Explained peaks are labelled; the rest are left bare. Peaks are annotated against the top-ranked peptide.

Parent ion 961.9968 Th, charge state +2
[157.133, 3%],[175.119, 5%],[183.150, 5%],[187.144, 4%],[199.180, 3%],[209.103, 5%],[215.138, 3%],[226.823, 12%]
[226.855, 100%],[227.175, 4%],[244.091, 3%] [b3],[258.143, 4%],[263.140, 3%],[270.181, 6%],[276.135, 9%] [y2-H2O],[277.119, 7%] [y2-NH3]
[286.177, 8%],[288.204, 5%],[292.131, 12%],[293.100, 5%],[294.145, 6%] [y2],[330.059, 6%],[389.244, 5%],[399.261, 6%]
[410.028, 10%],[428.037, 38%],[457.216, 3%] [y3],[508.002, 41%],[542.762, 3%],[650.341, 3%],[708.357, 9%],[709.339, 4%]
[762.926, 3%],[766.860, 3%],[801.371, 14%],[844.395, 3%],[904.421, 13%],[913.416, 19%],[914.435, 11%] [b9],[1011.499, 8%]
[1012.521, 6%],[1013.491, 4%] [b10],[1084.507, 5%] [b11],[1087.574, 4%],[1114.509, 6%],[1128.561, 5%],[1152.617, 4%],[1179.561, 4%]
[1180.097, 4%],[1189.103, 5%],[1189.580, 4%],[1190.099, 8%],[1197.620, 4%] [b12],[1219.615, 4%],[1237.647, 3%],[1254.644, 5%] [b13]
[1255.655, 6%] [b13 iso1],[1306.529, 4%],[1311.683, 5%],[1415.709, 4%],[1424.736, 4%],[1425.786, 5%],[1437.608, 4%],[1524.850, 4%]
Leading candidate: DAGINTDNIVALGLVYQF - high
PTMs: none
Formula: C87H135N21O28
Precursor error: +0.3 ppm
Explained intensity: 12%
From protein: Outer membrane porin C (ompC, Q8XE41)
Precursor neutral mass: 1921.979 Da
Order not shown by the fragments: D1-G3, I4-I9, L14-V15, Q17-F18

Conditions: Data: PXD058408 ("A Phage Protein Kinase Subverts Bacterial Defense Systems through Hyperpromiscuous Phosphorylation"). This sample is of Escherichia coli origin. Sample conditions: material: cells. Cleaved with trypsin. Fragmentation method: HCD.